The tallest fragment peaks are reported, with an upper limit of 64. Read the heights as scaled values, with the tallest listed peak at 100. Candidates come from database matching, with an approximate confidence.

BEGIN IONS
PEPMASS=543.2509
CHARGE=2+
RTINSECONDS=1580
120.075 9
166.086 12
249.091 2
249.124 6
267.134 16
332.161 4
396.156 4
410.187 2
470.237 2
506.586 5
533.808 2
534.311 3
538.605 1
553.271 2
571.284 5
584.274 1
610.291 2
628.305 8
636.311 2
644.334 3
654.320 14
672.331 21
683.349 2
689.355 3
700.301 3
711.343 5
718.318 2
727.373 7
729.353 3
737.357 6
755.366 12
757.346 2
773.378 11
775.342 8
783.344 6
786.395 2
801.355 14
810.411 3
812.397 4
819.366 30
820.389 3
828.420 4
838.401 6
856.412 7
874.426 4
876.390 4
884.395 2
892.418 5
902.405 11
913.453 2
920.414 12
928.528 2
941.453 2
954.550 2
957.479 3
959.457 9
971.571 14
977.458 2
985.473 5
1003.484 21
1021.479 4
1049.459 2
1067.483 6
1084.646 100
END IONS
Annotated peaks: y1 +F (166.086) | y2 +T (267.134) | b4 (470.237) | b5 +T (571.284) | b6 +T (672.331) | b7 +M[+15.9949] (819.366) | b7(2+) (410.187) | b8 +T (920.414) | y2-H2O (249.124) | y3-H2O (396.156) | b5-H2O (553.271) | b6-H2O (654.320) | b7-CH4SO (755.366) | b7-H2O (801.355) | b8-CH4SO (856.412) | b8-H2O (902.405) | a6 (644.334) | a8 (892.418) | int(PRDTTM[+15.9949]) (718.318)
Peptide candidates:
1. TPRDTTM[+15.9949]TF: 99%
Mods: oxidation on M7 | Calculated mass: 1084.4859 Da | Source protein: Calcium-transporting ATPase type 2C member 1 (ATP2C1, P98194) | Position in protein: 804-812 | Neutral mass: 1084.487 Da

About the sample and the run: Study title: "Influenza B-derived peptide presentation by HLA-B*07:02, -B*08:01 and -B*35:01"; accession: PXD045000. In terms of species, the sample is from Homo sapiens. The sample: strain: C1R.B*07:02; material: B-lymphoblastoid cells; genotype: transfected with HLA-B*07:02; treatment: uninfected; extract: HLA class I peptides immunopurified with W6/32 antibody; fraction: pool 5. Measurement was carried out with no protease digestion. Which instrument? Q Exactive.